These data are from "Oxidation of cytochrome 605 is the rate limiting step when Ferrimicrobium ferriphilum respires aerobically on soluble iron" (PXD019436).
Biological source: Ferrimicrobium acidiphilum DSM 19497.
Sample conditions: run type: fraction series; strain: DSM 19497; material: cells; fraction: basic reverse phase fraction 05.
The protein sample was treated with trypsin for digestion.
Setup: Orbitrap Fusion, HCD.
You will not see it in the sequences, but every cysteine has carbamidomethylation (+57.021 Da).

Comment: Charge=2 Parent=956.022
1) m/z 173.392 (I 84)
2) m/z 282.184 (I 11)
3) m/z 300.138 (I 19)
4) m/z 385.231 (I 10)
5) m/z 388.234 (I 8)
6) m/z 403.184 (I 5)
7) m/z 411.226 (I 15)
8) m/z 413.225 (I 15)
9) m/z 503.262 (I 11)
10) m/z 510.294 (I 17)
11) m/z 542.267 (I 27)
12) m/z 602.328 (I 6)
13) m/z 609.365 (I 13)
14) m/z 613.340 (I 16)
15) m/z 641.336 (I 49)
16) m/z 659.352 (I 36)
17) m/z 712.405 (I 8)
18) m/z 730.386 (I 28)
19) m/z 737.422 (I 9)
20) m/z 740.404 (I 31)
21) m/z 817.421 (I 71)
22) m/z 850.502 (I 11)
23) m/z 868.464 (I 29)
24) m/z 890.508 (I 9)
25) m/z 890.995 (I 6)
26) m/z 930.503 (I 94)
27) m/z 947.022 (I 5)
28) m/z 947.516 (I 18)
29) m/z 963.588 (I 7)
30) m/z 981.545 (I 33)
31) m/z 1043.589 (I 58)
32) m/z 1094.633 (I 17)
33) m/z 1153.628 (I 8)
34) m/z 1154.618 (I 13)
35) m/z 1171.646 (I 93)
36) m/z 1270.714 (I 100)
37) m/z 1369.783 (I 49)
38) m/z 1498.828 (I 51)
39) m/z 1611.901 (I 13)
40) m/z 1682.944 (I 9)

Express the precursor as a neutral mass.
Computed: 1910.029 Da. Method: (m/z − 1.00728) × 2.

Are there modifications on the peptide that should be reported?
None to report.

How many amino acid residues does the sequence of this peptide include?
The peptide is 18 residues long.

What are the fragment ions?
* 282.184 = internal PAL
* 300.138 = b3
* 385.231 = a4
* 388.234 = y3
* 411.226 = internal PALE
* 413.225 = b4
* 503.262 = y4
* 510.294 = internal PALEV
* 542.267 = b5
* 602.328 = y5
* 609.365 = internal PALEVV
* 613.340 = a6
* 641.336 = b6
* 659.352 = y6
* 712.405 = a7
* 730.386 = y7
* 740.404 = b7
* 817.421 = y8
* 868.464 = b8
* 890.508 = y17++
* 930.503 = y9
* 947.022 = prec-H2O++
* 947.516 = prec-NH3++
* 981.545 = b9
* 1043.589 = y10
* 1094.633 = b10
* 1153.628 = y11-H2O
* 1154.618 = y11-NH3
* 1171.646 = y11
* 1270.714 = y12
* 1369.783 = y13
* 1498.828 = y14
* 1611.901 = y15
* 1682.944 = y16

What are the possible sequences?
1) MPALEVVQILSAGVDNVR (0.99)

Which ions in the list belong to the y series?
y3, y4, y5, y6, y7, y8, y9, y10, y11, y12, y13, y14, y15, y16 and y17.